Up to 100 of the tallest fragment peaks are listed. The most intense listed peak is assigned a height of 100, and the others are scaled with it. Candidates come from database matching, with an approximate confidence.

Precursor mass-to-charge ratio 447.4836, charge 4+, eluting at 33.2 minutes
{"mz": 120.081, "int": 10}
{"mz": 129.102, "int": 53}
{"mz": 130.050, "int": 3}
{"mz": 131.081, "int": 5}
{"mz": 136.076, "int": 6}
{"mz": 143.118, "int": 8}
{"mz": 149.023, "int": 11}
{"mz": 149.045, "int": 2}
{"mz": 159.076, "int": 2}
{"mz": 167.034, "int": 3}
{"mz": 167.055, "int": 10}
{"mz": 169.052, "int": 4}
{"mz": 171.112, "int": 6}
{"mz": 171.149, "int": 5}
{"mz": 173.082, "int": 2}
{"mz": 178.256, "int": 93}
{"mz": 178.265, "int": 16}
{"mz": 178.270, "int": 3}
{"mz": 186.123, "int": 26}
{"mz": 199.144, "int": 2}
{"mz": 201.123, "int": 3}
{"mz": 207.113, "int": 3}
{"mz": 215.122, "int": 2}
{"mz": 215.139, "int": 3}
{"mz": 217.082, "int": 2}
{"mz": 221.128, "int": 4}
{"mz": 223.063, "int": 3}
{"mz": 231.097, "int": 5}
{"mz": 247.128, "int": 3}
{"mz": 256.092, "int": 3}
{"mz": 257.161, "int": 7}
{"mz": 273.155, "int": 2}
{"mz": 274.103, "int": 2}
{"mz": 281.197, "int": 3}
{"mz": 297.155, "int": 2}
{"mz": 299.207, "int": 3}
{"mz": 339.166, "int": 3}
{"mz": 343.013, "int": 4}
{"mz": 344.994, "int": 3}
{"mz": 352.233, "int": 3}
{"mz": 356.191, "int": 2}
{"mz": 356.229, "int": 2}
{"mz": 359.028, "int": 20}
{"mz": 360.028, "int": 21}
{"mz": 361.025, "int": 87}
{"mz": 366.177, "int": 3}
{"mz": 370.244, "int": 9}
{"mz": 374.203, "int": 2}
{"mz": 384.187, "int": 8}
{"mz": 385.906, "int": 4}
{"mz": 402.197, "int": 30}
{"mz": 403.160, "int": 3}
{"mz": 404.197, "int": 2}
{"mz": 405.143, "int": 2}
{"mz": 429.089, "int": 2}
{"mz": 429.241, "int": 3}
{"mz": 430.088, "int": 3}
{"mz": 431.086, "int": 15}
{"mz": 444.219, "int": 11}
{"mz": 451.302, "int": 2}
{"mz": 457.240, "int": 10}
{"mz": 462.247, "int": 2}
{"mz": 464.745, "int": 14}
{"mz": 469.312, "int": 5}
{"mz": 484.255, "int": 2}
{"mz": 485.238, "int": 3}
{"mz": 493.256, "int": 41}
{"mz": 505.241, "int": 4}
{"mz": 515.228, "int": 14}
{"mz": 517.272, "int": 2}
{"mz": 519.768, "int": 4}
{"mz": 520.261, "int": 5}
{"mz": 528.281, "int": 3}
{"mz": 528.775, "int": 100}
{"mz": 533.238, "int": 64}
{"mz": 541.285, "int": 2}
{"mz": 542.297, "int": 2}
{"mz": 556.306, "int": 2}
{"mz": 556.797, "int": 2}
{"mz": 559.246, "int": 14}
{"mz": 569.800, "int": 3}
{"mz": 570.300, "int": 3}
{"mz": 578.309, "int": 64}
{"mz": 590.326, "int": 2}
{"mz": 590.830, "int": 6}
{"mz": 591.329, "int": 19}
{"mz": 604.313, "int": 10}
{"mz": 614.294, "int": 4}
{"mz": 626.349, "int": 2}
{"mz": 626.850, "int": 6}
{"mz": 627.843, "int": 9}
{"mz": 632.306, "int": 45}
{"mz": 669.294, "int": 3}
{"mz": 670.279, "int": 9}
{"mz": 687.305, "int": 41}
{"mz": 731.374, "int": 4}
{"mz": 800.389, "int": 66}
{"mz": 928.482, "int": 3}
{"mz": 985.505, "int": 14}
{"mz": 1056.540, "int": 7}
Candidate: KGSEMVVAGKLQDRGPD, 99%
Modified residues: none | Formula: C74H127N23O26S | Calculated monoisotopic mass: 1785.9043 Da | Intensity explained: 58% | Source protein: Inter-alpha-trypsin inhibitor heavy chain H4 (ITIH4, Q14624) | Protein positions: 487-503 | Neutral mass: 1785.905 Da | Order not fixed by the main ion series: K1-G2, R14-G15, P16-D17
Labelled peaks:
y2 231.10
y4 444.22
y5 559.25
y6 687.31
y7 800.39
y8 928.48
y8++ 464.75
y9 985.51
y9++ 493.26
y10 1056.54
y10++ 528.78
y11++ 578.31
y12++ 627.84
b2 186.12
b3 273.16
b4 402.20
b5 533.24
b6 632.31
b7 731.37
y6-H2O 669.29
y6-NH3 670.28
y9-H2O++ 484.26
y10-H2O++ 519.77
y10-NH3++ 520.26
y11-NH3++ 569.80
b4-H2O 384.19
b5-H2O 515.23
b6-H2O 614.29
b11-NH3++ 542.30
a4 374.20
a5 505.24
a6 604.31
internal VA-CO 143.12
internal VA 171.11
internal VV-CO 171.15
internal VV 199.14
internal SE 217.08
internal GSE-H2O 256.09
internal AGK 257.16
internal GSE 274.10
internal GKL 299.21
internal VAGK 356.23
internal KLQ 370.24
internal GSEM 405.14
y11-NH3++ iso1 570.30

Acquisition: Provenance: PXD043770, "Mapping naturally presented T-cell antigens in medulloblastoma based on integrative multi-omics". organism=Homo sapiens. Sample details: material: brain tumor tissue; clinical group: medulloblastoma; extract: HLA class II immunoprecipitation (Tü39 and L243). These peptides were analyzed without prior protease digestion. Peptides were fragmented with HCD and the spectra were recorded on Orbitrap Fusion Lumos.